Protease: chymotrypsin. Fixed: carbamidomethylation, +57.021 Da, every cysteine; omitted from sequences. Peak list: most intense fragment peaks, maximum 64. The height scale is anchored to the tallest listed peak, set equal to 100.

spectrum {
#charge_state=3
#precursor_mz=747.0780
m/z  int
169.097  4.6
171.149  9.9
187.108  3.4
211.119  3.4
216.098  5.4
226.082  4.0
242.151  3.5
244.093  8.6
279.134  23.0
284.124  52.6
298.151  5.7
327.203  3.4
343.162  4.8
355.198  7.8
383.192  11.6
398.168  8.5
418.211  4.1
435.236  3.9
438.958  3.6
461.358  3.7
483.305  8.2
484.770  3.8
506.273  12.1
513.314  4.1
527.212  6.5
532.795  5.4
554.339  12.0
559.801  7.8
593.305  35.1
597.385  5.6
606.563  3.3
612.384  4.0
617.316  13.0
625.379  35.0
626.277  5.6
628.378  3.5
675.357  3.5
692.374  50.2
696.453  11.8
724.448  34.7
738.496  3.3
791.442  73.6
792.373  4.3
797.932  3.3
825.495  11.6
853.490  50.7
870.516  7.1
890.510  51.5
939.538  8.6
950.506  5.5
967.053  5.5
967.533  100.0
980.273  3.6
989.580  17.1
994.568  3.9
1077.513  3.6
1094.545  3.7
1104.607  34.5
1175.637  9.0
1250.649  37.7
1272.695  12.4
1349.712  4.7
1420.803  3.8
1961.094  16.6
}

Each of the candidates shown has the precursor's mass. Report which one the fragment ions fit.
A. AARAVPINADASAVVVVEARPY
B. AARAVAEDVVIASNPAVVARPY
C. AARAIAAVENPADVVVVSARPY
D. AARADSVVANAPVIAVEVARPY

C
The b and y ion matches total 4 for A, 4 for B, 22 for C and 4 for D.

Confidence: 0.99
What each peak is: 279.134 = y2 +PY; 435.236 = y3 +R; 506.273 = y4 +A; 593.305 = y5 +S; 692.374 = y6 +V; 791.442 = y7 +V; 890.510 = y8 +V; 989.580 = y9 +V; 1104.607 = y10 +D; 1175.637 = y11 +A; 1272.695 = y12 +P; 483.305 = b5; 554.339 = b6 +A; 625.379 = b7 +A; 724.448 = b8 +V; 853.490 = b9 +E; 967.533 = b10 +N; 532.795 = b11++ +P; 1250.649 = b13 +AD; 1349.712 = b14 +V; 675.357 = b14++; 1961.094 = b20; 418.211 = y3-NH3; 950.506 = b10-NH3; 559.801 = b12-NH3++; 617.316 = b13-NH3++; 597.385 = a7; 696.453 = a8; 825.495 = a9; 939.538 = a10; 169.097 = int. PA; 187.108 = int. VS; 216.098 = int. EN-CO; 226.082 = int. EN-H2O; 242.151 = int. AAV; 244.093 = int. EN; 284.124 = int. PAD; 327.203 = int. AIAA; 343.162 = int. VEN; 383.192 = int. PADV; 398.168 = int. NPAD